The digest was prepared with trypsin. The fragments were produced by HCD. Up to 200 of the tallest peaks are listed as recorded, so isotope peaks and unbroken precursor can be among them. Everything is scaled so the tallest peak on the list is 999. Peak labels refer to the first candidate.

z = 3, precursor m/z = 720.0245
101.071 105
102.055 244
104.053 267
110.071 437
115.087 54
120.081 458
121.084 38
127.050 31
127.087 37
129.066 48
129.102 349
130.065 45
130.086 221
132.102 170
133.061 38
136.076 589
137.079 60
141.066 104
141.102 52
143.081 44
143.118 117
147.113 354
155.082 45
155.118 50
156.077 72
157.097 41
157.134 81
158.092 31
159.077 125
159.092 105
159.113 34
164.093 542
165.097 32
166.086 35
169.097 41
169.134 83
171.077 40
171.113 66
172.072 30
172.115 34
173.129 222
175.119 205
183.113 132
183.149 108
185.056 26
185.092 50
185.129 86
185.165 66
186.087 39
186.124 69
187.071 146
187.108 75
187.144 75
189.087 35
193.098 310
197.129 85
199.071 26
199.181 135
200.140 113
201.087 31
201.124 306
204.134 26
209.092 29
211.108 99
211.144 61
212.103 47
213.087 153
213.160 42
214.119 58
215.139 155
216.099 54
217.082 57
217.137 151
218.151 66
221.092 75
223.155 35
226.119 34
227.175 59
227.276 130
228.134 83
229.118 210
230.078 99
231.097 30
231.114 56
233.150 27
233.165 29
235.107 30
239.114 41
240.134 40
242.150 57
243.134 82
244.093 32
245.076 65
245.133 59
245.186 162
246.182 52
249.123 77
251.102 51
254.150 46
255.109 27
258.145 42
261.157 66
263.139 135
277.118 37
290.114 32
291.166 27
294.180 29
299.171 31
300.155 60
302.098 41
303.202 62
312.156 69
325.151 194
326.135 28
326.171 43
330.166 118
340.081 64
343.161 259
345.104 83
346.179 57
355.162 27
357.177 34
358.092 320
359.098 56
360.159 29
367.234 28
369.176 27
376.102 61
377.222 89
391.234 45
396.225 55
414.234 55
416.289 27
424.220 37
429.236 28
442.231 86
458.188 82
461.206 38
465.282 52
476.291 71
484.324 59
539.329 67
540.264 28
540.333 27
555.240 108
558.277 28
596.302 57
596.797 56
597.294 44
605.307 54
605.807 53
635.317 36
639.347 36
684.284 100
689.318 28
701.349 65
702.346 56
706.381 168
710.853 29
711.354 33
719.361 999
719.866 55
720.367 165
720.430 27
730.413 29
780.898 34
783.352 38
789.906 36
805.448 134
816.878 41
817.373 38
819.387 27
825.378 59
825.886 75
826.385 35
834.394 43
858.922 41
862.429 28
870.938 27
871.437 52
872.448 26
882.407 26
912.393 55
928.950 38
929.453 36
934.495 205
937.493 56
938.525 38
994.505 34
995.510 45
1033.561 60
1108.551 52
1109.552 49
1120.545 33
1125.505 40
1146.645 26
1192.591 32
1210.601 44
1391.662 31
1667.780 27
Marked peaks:
102.06: a(1)
104.05: imm(M)
129.10: y(1)-18
130.09: y(1)-17
147.11: y(1)
201.12: a(2)
211.11: b(2)-18
228.13: internal IGG
229.12: b(2)
230.08: internal GGD
246.18: y(2)
302.10: internal GDE
312.16: internal VPD
325.15: b(3)-18
326.14: b(3)-17
326.17: internal PDI
330.17: internal EVT
343.16: b(3)
360.16: internal EVM
377.22: y(3)
414.23: a(4)
424.22: b(4)-18
429.24: internal VEVT
442.23: b(4)
461.21: internal TEVM
476.29: y(4)
555.24: internal PDIGGD
706.38: y(6)
805.45: y(7)
858.92: y(16)(2+)
934.50: y(8)
1033.56: y(9)
1125.51: b(11)
1391.66: y(13)
Proposed peptides: {"EVNVPDIGGDEVEVTEVMVK": "confident, 99%"}
Elemental formula: C92H152N22O35S; Calculated mass: 2157.0511 Da; Explained intensity: 25%; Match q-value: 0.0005